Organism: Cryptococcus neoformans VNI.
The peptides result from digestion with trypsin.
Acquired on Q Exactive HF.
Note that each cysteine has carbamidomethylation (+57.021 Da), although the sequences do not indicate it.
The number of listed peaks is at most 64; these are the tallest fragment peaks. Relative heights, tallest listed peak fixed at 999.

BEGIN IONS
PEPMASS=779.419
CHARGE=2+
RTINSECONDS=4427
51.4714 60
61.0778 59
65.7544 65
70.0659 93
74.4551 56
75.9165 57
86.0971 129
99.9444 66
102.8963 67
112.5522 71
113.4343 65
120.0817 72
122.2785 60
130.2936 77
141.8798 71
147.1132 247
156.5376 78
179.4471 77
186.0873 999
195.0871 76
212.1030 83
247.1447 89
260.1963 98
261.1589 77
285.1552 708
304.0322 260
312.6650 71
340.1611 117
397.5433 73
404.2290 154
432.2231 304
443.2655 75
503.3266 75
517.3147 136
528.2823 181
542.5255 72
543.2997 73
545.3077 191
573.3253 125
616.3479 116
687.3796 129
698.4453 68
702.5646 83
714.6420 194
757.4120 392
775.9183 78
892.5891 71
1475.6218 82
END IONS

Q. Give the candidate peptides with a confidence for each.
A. GQVFIAANPSPESLK
Estimated probability: 99%

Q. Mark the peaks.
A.
147.11 → y(1)
260.20 → y(2)
573.33 → y(5)
757.41 → y(7)
186.09 → b(2)
285.16 → b(3)
432.22 → b(4)
545.31 → b(5)
616.35 → b(6)
687.38 → b(7)
528.28 → b(5)-NH3
404.23 → a(4)
517.31 → a(5)
212.10 → int NP
247.14 → int VF
261.16 → int FI
70.07 → P immonium
86.10 → L/I immonium
120.08 → F immonium

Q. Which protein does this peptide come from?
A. NAD-dependent epimerase/dehydratase domain-containing protein (CNAG_01081, J9VTM0), residues 228 to 242.

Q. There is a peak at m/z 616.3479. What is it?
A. m/z 616.3479 is identified as b(6), representing the first 6 residues (GQVFIA), charge 1+.